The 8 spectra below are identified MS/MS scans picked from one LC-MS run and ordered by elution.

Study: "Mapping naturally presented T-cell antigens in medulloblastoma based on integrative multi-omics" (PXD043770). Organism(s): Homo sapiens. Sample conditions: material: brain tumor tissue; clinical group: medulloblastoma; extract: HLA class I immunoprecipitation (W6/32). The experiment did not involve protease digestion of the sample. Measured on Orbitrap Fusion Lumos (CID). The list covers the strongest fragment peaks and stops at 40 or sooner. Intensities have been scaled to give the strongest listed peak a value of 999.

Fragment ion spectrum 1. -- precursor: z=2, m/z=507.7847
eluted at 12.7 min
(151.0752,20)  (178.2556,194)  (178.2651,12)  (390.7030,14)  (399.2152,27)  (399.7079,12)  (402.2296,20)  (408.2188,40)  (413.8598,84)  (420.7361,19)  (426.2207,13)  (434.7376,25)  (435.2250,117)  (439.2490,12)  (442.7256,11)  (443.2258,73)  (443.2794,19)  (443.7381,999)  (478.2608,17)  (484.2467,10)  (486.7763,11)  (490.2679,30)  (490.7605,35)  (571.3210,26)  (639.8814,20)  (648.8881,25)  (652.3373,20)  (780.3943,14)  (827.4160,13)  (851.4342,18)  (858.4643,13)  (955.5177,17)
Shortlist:
- RMRGPAQAK: strong, 90%
Modifications: none; Chemical formula: C41H75N17O11S; Calculated monoisotopic mass: 1013.5553 Da; Error: -0.4 ppm; Explained intensity: 9%; Bond coverage: 4 of 8; Stretches of unproven order: M2-R3, G4-Q7
Peak annotations: 390.7030 b(7)-NH3^2+; 399.2152 b(7)^2+; 426.2207 b(8)-NH3^2+; 434.7376 b(8)^2+; 484.2467 b(4)-NH3; 571.3210 y(6); 652.3373 b(6)-NH3; 780.3943 b(7)-NH3; 851.4342 b(8)-NH3; 858.4643 y(8)

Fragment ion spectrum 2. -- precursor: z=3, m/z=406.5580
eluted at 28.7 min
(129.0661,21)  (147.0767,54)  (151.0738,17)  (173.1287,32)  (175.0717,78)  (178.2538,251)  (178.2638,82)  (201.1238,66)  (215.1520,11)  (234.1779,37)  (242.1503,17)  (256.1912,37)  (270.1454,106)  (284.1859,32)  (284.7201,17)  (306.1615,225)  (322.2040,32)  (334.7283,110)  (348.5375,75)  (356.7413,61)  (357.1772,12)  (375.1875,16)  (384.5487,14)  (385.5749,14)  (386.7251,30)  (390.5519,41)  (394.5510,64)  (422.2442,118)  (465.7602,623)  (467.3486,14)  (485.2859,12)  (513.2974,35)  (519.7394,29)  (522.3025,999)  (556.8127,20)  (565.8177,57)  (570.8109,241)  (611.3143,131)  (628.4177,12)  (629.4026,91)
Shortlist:
- SSLSAEAIRQR: very strong, 99%
Modifications: none; Chemical formula: C49H88N18O18; Calculated monoisotopic mass: 1216.6524 Da; Error: -0.2 ppm; Explained intensity: 60%; Bond coverage: 6 of 10; Stretches of unproven order: A7-R11
Peak annotations: 147.0767 a(2); 173.1287 internal SL-CO; 175.0717 b(2); 201.1238 internal SL; 270.1454 b(3)-H2O; 322.2040 y(5)^2+; 348.5375 y(9)^3+; 357.1772 b(4)-H2O; 375.1875 b(4); 386.7251 y(6)^2+; 422.2442 y(7)^2+; 465.7602 y(8)^2+; 513.2974 y(9)-H2O^2+; 522.3025 y(9)^2+; 556.8127 y(10)-H2O^2+; 565.8177 y(10)^2+

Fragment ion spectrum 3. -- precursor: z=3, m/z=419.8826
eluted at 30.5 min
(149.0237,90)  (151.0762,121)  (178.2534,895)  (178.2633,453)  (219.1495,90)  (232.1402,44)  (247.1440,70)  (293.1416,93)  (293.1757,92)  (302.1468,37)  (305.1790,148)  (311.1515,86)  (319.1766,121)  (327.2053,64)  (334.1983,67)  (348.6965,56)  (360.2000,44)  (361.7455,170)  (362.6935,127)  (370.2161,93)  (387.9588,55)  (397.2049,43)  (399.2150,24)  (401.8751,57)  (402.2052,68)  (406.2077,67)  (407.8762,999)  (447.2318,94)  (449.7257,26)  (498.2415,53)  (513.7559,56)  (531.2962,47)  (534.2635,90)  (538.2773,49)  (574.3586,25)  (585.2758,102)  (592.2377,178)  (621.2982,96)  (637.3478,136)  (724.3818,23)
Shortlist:
- SRFFVSSSQGR: very strong, 99%
Modifications: none; Chemical formula: C54H84N18O17; Calculated monoisotopic mass: 1256.6262 Da; Error: -0.2 ppm; Explained intensity: 22%; Bond coverage: 6 of 10; Stretches of unproven order: S1-F4, G10-R11
Peak annotations: 232.1402 y(2); 302.1468 y(6)-H2O^2+; 311.1515 y(6)^2+; 319.1766 b(5)^2+; 360.2000 y(3); 362.6935 b(6)^2+; 397.2049 b(7)-H2O^2+; 406.2077 b(7)^2+; 447.2318 y(4); 449.7257 b(8)^2+; 513.7559 b(9)^2+; 534.2635 y(5); 538.2773 b(4); 621.2982 y(6); 637.3478 b(5); 724.3818 b(6)

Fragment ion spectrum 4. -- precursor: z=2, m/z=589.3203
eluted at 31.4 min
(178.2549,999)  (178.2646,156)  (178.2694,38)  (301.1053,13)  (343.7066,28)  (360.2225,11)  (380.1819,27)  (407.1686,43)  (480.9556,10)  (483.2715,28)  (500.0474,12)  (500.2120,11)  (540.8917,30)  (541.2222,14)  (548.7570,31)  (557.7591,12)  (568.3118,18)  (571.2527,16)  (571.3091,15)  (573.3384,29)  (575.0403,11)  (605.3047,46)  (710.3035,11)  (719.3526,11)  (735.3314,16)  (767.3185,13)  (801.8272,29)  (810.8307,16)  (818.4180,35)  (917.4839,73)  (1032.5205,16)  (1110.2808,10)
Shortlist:
- GRYLDNVVNK: strong, 90%
Modifications: none; Chemical formula: C51H84N16O16; Calculated monoisotopic mass: 1176.6251 Da; Error: +0.8 ppm; Explained intensity: 11%; Bond coverage: 4 of 9; Stretches of unproven order: G1-D5, N9-K10
Peak annotations: 360.2225 y(3); 573.3384 y(5); 605.3047 b(5); 719.3526 b(6); 818.4180 b(7); 917.4839 b(8)

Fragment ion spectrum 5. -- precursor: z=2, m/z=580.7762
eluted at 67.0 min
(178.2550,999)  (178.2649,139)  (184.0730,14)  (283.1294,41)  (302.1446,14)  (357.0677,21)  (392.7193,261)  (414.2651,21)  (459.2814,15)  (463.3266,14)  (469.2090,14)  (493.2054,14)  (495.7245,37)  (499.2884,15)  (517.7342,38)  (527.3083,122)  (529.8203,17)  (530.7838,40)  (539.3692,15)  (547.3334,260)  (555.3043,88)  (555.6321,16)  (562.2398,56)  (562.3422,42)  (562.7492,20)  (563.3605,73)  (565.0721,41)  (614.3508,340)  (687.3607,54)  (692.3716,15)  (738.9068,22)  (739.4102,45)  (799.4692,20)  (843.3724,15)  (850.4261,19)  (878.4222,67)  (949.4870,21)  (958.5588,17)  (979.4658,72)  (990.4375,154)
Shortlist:
- AVFDKMWTY: strong, 90%
Modifications: none; Chemical formula: C56H77N11O14S; Calculated monoisotopic mass: 1159.5372 Da; Error: +0.5 ppm; Explained intensity: 13%; Bond coverage: 5 of 8; Stretches of unproven order: A1-V2, D4-M6
Peak annotations: 283.1294 y(2); 469.2090 y(3); 495.7245 y(7)^2+; 843.3724 y(6); 850.4261 a(7); 878.4222 b(7); 979.4658 b(8); 990.4375 y(7)

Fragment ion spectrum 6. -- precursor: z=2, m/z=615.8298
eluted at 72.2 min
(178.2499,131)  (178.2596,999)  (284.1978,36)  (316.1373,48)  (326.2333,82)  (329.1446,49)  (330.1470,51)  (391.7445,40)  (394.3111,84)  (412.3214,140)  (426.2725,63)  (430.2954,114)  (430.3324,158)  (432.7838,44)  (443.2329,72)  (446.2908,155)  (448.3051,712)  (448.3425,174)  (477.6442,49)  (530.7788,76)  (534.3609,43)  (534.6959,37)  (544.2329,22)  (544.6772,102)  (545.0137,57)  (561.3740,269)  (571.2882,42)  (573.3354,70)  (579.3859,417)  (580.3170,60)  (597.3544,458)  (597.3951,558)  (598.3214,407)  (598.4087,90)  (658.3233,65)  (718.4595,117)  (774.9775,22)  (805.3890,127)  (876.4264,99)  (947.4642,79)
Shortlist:
- AVLAAFSNYFK: strong, 90%
Modifications: none; Chemical formula: C60H87N13O15; Calculated monoisotopic mass: 1229.6445 Da; Error: +0.5 ppm; Explained intensity: 11%; Bond coverage: 7 of 10; Stretches of unproven order: N8-K11
Peak annotations: 284.1978 b(3); 426.2725 b(5); 530.7788 y(9)^2+; 571.2882 y(4); 573.3354 b(6); 580.3170 y(10)^2+; 658.3233 y(5); 805.3890 y(6); 876.4264 y(7); 947.4642 y(8)

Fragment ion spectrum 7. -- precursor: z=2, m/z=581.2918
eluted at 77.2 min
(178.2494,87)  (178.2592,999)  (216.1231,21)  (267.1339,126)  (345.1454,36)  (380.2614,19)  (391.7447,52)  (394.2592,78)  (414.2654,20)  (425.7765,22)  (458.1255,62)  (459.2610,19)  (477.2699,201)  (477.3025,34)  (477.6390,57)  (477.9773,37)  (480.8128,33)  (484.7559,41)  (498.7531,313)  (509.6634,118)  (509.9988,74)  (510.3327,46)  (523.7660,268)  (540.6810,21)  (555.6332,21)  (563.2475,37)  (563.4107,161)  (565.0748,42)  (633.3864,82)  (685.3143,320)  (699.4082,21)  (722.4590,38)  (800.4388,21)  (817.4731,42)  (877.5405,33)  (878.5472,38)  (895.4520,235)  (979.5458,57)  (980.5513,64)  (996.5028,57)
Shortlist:
- SRM(ox)FFPITF: strong, 90%
Modifications: oxidation on M3; Chemical formula: C56H80N12O13S; Calculated monoisotopic mass: 1160.5689 Da; Error: +0.2 ppm; Explained intensity: 31%; Bond coverage: 3 of 8; Stretches of unproven order: S1-F5, P6-I7
Peak annotations: 267.1339 y(2); 459.2610 y(4)-H2O; 477.2699 y(4); 498.7531 b(8)^2+; 685.3143 b(5); 895.4520 b(7); 996.5028 b(8)

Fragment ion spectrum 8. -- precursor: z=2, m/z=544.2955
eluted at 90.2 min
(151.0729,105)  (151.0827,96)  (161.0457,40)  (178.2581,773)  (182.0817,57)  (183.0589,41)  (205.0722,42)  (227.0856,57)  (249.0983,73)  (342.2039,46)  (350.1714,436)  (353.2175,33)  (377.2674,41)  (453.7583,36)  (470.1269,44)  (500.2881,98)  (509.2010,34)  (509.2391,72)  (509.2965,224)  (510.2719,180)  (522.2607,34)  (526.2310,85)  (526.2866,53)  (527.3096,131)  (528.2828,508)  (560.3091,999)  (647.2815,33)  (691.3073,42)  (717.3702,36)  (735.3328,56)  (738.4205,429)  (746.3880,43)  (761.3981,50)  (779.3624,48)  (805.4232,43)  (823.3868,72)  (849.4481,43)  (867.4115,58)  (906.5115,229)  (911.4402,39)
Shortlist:
- EVLWPLPAY: very strong, 99%
Modifications: none; Chemical formula: C55H78N10O13; Calculated monoisotopic mass: 1086.5750 Da; Error: +1.3 ppm; Explained intensity: 54%; Bond coverage: 4 of 8; Stretches of unproven order: E1-L3, P5-L6, P7-A8
Peak annotations: 182.0817 y(1); 342.2039 b(3); 350.1714 y(3); 500.2881 a(4); 510.2719 b(4)-H2O; 528.2828 b(4); 560.3091 y(5); 738.4205 b(6); 746.3880 y(6); 906.5115 b(8)